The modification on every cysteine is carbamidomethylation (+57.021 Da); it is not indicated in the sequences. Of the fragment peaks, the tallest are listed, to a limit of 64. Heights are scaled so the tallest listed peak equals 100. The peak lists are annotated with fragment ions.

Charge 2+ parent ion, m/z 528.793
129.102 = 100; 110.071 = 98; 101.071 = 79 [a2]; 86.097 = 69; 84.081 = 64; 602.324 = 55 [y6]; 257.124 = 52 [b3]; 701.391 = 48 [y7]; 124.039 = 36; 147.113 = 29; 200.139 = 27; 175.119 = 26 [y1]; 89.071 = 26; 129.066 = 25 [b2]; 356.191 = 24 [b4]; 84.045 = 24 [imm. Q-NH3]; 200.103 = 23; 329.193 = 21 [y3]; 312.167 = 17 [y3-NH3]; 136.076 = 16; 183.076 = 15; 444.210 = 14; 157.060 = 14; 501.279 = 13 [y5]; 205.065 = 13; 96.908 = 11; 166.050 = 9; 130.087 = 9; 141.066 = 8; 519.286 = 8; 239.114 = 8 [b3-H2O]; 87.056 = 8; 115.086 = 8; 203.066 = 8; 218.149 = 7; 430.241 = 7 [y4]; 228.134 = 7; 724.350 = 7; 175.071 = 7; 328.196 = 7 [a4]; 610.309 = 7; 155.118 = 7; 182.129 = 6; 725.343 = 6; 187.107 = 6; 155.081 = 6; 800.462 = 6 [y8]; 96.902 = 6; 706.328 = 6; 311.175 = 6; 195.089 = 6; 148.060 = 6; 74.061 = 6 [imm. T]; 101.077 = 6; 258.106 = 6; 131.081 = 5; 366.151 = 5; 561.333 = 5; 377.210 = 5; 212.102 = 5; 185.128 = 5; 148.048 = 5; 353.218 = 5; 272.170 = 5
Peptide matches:
1. GAQVVTATPGR, probability 0.99
Chemical formula: C44H77N15O15 | Matched intensity: 35% | Bond coverage: 8 of 10 | Neutral mass: 1055.571 Da | Residues whose order the peaks leave open: G1-A2, P9-G10

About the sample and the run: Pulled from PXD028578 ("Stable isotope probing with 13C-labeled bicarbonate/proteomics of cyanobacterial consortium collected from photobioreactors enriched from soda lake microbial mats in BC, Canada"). Conditions of this sample: organism: cyanobacterial consortium (Candidatus Phormidium alkaliphilum with heterotrophic bacteria); material: cell pellet; treatment: 13C-bicarbonate (2% 13C); setting: stirred photobioreactor, 16:8 h light:dark. The proteins had been digested by trypsin. The spectra come from Q Exactive, and fragmentation was by HCD.